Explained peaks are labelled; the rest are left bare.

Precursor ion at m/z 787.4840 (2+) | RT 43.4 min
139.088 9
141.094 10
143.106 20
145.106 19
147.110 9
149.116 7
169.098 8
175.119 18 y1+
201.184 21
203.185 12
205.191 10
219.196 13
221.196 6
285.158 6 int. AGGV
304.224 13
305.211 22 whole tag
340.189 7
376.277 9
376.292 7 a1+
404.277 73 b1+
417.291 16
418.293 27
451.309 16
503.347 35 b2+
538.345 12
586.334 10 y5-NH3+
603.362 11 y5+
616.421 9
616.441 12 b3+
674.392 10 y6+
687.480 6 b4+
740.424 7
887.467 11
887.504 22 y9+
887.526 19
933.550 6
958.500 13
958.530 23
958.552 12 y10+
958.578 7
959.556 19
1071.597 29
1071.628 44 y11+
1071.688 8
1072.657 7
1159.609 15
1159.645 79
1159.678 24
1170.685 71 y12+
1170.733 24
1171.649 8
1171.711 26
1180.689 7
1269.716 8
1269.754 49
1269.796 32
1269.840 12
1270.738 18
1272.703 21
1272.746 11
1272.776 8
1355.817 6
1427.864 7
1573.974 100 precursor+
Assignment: [iTRAQ8plex]-VVLAGGVAPALFR (99%)
Explained intensity: 38% | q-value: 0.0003 | Protein match: PH domain-containing protein (FERMT3, A0ABI8AMF2) | Residues: 167-179 | Taxon: Felis catus | Residues the ladder does not order: G5-V7, P9-F12

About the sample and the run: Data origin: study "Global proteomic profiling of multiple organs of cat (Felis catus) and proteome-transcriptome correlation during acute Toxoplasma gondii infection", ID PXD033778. The sample derives from Felis catus. Experimental condition: time: 7 days post-infection. Protein cleavage by trypsin. Measurements were performed with TripleTOF 5600 as the instrument.